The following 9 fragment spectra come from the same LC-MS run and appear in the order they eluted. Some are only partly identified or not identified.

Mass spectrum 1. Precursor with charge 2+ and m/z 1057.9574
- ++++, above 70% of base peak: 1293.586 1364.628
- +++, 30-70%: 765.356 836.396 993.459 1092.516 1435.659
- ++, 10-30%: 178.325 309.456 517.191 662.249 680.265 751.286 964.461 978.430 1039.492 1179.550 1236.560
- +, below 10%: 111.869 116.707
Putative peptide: AAGDSDYAAGGSGAQAGGANGYAR [90%]
Annotation:
y15 1293.59
y16 1364.63
y17 1435.66
y9 836.40
y12 1092.52
y8 765.36
y14 1236.56
y13 1179.55
y10 964.46
b8 751.29
b6 517.19
b7-H2O 662.25

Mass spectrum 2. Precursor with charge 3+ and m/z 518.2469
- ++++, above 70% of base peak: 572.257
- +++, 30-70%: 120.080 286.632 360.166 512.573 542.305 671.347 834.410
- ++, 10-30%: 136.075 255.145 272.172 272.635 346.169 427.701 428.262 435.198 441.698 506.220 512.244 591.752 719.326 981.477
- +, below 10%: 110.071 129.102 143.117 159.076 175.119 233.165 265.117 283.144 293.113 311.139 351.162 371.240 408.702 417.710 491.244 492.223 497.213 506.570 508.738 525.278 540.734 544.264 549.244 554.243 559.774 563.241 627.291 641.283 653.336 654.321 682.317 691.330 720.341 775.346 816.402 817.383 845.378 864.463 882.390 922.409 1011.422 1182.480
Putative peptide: RYDHFYENGVPR [99%]
Annotation:
b4 572.26
y6 671.35
y7 834.41
imm(F) 120.08
b5^2+ 360.17
y5 542.31
b4^2+ 286.63
prec-NH3^3+ 512.57
b7^2+ 506.22
prec-H2O^3+ 512.24
b5 719.33
b3 435.20
b6^2+ 441.70
y4 428.26
imm(Y) 136.08
y2 272.17
b9^2+ 591.75
y8 981.48
y2-NH3 255.15
FY-CO internal 283.14
b8^2+ 563.24
y6-NH3 654.32
imm(H) 110.07
y6-H2O 653.34
a5 691.33
y7-NH3 817.38
b6 882.39
y9^2+ 559.77
y8^2+ 491.24
y1 175.12
YE internal 293.11
y5-NH3 525.28
FY internal 311.14
b4-H2O 554.24
YE-CO internal 265.12
y7^2+ 417.71
y3 371.24
b7 1011.42
a4 544.26
b10^2+ 641.28
y7-H2O 816.40
b5-H2O^2+ 351.16
b7-H2O^2+ 497.21
y7-H2O^2+ 408.70

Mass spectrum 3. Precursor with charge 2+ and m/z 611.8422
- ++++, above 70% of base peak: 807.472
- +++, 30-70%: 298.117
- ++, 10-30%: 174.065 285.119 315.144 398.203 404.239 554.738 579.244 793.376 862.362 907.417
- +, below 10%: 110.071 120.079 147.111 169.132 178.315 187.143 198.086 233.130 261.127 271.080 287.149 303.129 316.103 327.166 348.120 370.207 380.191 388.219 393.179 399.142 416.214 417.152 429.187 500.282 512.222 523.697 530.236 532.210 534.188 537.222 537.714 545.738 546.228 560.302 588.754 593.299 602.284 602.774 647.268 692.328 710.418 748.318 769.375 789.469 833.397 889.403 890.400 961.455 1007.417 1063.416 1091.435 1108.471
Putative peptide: ASGSIPPLPAGQK [90%]
Annotation:
y8 807.47
y8^2+ 404.24
b4-H2O 285.12
b5-H2O 398.20
y5 500.28
b4 303.13
b5 416.21
a5 388.22
y7 710.42
y1 147.11
b3-H2O 198.09

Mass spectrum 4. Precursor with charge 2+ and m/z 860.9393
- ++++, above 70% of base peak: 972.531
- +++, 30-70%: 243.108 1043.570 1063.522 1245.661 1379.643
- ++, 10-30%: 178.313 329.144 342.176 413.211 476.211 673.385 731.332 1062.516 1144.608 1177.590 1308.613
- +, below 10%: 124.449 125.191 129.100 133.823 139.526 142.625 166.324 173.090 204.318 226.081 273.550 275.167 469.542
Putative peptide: AEQFTTAPTTPASTLGK [90%]
Annotation:
y10 972.53
y11 1043.57
y13 1245.66
y7 673.39
y12 1144.61
b3 329.14
b7-H2O 731.33
b4 476.21
a2 173.09
y1-H2O 129.10

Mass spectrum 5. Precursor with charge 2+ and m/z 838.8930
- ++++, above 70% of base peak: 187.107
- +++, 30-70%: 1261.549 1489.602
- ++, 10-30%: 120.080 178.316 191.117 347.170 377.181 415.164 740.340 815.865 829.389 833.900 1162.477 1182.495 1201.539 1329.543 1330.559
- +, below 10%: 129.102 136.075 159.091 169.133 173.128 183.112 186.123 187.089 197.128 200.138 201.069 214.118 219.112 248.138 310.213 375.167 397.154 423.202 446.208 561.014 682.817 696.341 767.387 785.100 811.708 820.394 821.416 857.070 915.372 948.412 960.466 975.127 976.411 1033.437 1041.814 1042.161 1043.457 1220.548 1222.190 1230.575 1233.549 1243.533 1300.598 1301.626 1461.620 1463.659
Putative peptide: NVYVGNIDDFETYK [60%]
Annotation:
y10 1201.54
b3 377.18
imm(F) 120.08
a2 186.12
imm(Y) 136.08
y11 1300.60
y12 1463.66
b2 214.12
y1-H2O 129.10

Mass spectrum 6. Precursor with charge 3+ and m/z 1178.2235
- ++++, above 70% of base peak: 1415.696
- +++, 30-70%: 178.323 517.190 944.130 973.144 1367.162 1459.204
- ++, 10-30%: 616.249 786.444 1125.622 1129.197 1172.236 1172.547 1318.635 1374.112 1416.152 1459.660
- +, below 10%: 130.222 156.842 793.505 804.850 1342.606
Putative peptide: [Acetyl]-SDTNGVSPPPAQEHPEQAEQHEPELPGPGAFLK [90%]
Annotation:
y26^2+ 1415.70
y27^2+ 1459.20
y25^2+ 1367.16
b5 517.19
y11 1125.62
prec-NH3^3+ 1172.55
prec-H2O^3+ 1172.24
b6 616.25
b14 1459.66
y8 786.44
y24^2+ 1318.64
b25^2+ 1374.11

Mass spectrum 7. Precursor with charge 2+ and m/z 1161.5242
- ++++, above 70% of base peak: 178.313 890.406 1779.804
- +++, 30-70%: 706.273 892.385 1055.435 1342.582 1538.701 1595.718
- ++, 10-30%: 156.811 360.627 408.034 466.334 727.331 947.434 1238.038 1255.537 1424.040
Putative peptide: EGLENPSGPVSSIYSVDSC[Nethylmaleimide]EK [90%]
Annotation:
y16^2+ 890.41
y16 1779.80
y13 1538.70
y14 1595.72
y11 1342.58
y8 1055.44
y5 706.27
y7 892.39
y17^2+ 947.43
y10 1255.54
b7 727.33

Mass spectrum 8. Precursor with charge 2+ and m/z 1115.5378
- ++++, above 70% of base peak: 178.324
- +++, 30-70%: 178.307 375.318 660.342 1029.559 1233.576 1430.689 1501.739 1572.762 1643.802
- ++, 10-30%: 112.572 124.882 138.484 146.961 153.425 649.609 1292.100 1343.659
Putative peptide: ESLEQAAASDAQAQGLWEGIR [90%]
Annotation:
y13 1430.69
y15 1572.76
y14 1501.74
y16 1643.80
y5 660.34
y12 1343.66

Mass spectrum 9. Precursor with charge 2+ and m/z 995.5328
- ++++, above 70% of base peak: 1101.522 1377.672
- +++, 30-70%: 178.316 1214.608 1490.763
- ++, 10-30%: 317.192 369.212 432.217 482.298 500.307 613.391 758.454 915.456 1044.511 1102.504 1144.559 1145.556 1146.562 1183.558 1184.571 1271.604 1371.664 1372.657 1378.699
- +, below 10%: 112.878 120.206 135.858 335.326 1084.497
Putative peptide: LATTLIYLGENQAAVDAAR [90%]
Annotation:
y11 1101.52
y13 1377.67
y12 1214.61
y14 1490.76
b4-H2O 369.21
y4 432.22
b5 500.31
y10 1044.51
y3 317.19
y9 915.46
b5-H2O 482.30
b6 613.39
y11-NH3 1084.50

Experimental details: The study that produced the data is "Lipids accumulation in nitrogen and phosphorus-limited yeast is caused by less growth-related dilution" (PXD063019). Organisms in this study: Yarrowia lipolytica and Rhodotorula toruloides. Experimental condition: strain: IFO0880; material: cells; method: label-free data-dependent acquisition, Orbitrap Fusion Lumos. Protein digestion was performed with trypsin. Fragmentation method: HCD.